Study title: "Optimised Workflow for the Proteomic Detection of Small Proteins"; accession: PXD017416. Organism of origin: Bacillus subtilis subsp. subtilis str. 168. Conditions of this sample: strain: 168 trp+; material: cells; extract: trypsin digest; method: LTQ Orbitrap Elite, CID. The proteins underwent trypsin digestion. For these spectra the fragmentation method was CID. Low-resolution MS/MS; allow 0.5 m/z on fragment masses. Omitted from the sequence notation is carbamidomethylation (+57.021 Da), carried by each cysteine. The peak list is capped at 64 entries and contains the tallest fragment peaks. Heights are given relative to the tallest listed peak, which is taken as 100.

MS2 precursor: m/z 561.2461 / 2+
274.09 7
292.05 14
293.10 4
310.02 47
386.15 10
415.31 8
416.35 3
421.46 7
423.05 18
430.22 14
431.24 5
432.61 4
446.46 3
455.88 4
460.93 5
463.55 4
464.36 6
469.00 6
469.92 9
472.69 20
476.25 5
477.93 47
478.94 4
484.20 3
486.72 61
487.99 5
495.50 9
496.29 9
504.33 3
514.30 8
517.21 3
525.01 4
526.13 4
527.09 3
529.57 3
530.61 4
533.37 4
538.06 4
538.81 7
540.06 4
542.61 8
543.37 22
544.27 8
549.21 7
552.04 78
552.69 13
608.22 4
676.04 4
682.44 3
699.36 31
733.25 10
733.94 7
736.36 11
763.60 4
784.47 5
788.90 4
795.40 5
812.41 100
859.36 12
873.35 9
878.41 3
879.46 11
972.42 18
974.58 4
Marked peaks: 310.02 y2 +CM, 423.05 y3 +I, 608.22 y5 +GQ, 736.36 y6 +Q, 873.35 y7 +H, 386.15 b3 +FTH, 514.30 b4 +Q, 699.36 b6 +GQ, 812.41 b7 +I, 972.42 b8 +C, 486.72 b8(2+), 292.05 y2-H2O, 795.40 b7-NH3, 552.04 precursor-H2O(2+)
Interpretation: FTHQGQICM
Confidence: 99%
Other contenders: none
PTMs: only the fixed ones | Chemical formula: C47H72N14O14S2 | Monoisotopic mass: 1120.4794 Da | Mass error: -1.5 ppm | Explained intensity: 54% | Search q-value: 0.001 | Organism: Bacillus subtilis | Precursor neutral mass: 1120.478 Da